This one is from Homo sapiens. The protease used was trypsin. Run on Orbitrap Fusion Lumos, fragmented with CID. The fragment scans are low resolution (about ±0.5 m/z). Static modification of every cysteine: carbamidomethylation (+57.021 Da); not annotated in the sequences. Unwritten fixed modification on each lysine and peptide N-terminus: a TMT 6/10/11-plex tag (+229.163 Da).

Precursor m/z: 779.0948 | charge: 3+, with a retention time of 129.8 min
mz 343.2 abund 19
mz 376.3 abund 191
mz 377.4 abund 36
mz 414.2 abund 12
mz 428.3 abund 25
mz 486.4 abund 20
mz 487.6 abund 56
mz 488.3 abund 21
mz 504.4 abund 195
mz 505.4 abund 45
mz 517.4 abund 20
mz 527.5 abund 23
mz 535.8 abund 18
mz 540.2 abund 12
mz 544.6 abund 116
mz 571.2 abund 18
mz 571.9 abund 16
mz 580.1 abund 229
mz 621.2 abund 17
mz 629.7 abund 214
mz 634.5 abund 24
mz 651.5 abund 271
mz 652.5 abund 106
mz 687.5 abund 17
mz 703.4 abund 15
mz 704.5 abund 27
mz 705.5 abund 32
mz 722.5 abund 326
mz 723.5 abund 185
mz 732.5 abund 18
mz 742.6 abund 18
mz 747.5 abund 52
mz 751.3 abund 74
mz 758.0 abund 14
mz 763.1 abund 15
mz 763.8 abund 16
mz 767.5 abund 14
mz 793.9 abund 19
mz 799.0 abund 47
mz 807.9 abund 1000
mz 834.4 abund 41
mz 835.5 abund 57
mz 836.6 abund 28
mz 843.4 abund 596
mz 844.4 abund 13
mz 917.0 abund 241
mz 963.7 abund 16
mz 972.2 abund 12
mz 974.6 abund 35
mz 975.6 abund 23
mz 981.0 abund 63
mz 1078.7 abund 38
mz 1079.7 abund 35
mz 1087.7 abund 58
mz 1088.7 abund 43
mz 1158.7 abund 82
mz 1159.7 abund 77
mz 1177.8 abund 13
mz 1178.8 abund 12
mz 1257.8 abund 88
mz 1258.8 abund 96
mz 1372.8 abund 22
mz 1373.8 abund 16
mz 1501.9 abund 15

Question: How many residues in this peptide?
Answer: Number of residues: 17.

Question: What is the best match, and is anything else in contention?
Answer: TGESQNQLAVDQIAFQK
Assignment confidence: confident, 99%

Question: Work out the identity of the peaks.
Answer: 376.3 y1, 377.4 y1 13C, 504.4 y2, 505.4 y2 13C, 517.4 b3, 544.6 b8²⁺, 580.1 b9²⁺, 629.7 b10²⁺, 634.5 y3-NH3, 651.5 y3, 652.5 y3 13C, 705.5 y4-NH3, 722.5 y4, 723.5 y4 13C, 732.5 b5, 807.9 b13²⁺, 835.5 y5, 836.6 y5 13C, 843.4 b14²⁺, 1078.7 y7, 1087.7 b8, 1088.7 b8 13C, 1158.7 b9, 1177.8 y8, 1178.8 y8 13C, 1257.8 b10, 1372.8 b11, 1373.8 b11 13C

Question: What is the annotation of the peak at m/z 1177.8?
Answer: The ion y8 accounts for m/z 1177.8: the last 8 residues (VDQIAFQK), charge 1+.

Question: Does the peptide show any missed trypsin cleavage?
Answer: No, none.